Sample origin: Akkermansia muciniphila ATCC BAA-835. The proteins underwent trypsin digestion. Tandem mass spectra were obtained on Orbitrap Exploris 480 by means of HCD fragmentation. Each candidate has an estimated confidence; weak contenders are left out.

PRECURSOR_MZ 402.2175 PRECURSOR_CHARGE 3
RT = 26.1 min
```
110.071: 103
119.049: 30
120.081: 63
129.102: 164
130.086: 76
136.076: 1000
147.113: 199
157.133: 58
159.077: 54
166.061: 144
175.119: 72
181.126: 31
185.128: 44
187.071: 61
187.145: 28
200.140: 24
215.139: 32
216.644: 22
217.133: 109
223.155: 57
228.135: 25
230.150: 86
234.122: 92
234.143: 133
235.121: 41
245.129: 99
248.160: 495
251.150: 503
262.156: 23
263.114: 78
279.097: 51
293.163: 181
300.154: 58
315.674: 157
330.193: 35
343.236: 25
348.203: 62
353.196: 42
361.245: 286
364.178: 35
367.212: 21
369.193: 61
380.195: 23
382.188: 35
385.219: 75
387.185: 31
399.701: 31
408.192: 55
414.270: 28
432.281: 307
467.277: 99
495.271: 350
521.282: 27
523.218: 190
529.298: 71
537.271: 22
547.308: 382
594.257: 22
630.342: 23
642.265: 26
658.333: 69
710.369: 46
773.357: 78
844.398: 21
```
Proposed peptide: IHPFYDALTK (firm)
Elemental formula: C58H85N13O15; Calculated monoisotopic mass: 1203.6288 Da; Precursor mass error: +1.5 ppm; Intensity explained: 81%; Source protein: Uncharacterized protein (Amuc_2112, B2UPP3); Position in protein: 914-923; Organism: Akkermansia muciniphila; Order not fixed by the main ion series: I1-H2
Fragment ions:
```
110.071: 103 H immonium
119.049: 30 ?
120.081: 63 F immonium
129.102: 164 y1-H2O
130.086: 76 y1-NH3
136.076: 1000 Y immonium
147.113: 199 y1
157.133: 58 internal AL-CO
159.077: 54 internal DA-CO
166.061: 144 ?
175.119: 72 ?
181.126: 31 y3(2+)
185.128: 44 internal AL
187.071: 61 internal DA
187.145: 28 internal LT-CO
200.140: 24 ?
215.139: 32 internal LT
216.644: 22 y4(2+)
217.133: 109 internal PF-CO
223.155: 57 a2
228.135: 25 ?
230.150: 86 y2-H2O
234.122: 92 ?
234.143: 133 ?
235.121: 41 ?
245.129: 99 internal PF
248.160: 495 y2
251.150: 503 b2
262.156: 23 ?
263.114: 78 ?
279.097: 51 internal YD
293.163: 181 ?
300.154: 58 internal DAL
315.674: 157 ?
330.193: 35 b3-H2O
343.236: 25 y3-H2O
348.203: 62 b3
353.196: 42 ?
361.245: 286 y3
364.178: 35 ?
367.212: 21 ?
369.193: 61 ?
380.195: 23 ?
382.188: 35 internal HPF
385.219: 75 ?
387.185: 31 b6(2+)
399.701: 31 ?
408.192: 55 internal PFY
414.270: 28 y4-H2O
432.281: 307 y4
467.277: 99 a4
495.271: 350 b4
521.282: 27 ?
523.218: 190 internal PFYD
529.298: 71 y5-H2O
537.271: 22 y9-H2O(2+)
547.308: 382 y5
594.257: 22 internal PFYDA
630.342: 23 a5
642.265: 26 ?
658.333: 69 b5
710.369: 46 y6
773.357: 78 b6
844.398: 21 b7
```